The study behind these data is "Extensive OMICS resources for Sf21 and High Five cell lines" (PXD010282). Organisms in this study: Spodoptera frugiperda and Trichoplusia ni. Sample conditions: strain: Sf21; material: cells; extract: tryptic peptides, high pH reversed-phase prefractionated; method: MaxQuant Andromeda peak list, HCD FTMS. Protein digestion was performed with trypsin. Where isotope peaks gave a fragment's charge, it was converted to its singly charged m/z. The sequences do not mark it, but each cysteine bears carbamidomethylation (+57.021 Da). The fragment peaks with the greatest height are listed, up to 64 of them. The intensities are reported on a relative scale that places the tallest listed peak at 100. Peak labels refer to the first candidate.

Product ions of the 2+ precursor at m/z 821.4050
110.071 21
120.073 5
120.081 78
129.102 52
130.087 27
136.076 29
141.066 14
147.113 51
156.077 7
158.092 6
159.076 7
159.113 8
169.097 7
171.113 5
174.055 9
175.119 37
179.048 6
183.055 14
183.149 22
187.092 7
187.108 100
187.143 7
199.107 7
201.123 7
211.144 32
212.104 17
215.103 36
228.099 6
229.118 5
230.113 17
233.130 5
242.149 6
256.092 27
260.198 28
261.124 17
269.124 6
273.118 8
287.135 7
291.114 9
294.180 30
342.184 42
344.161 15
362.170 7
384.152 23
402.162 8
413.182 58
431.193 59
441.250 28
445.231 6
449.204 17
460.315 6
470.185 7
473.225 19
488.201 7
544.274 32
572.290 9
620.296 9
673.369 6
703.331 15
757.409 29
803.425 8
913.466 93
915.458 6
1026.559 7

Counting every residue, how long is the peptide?
Number of residues: 14.

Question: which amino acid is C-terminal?
Lysine, written K.

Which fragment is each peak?
| m/z | ion |
|---|---|
| 187.108 | a2 |
| 913.466 | y7 |
| 120.081 | immonium F |
| 129.102 | y1-H2O |
| 147.113 | y1 |
| 342.184 | int(PIM) |
| 215.103 | b2 |
| 294.180 | y2 |
| 441.250 | y3 |
| 130.087 | y1-NH3 |
| 473.225 | int(PIMM) |
| 703.331 | y5 |
| 620.296 | int(PIMMF) |
| 572.290 | y4 |
| 402.162 | int(DGTQ) |
| 488.201 | b5 |
| 1026.559 | y8 |
| 287.135 | int(GTQ) |
| 470.185 | b5-H2O |
| 269.124 | int(GTQ-H2O) |

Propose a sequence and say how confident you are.
DVDGTQIPIMMFFK (confident)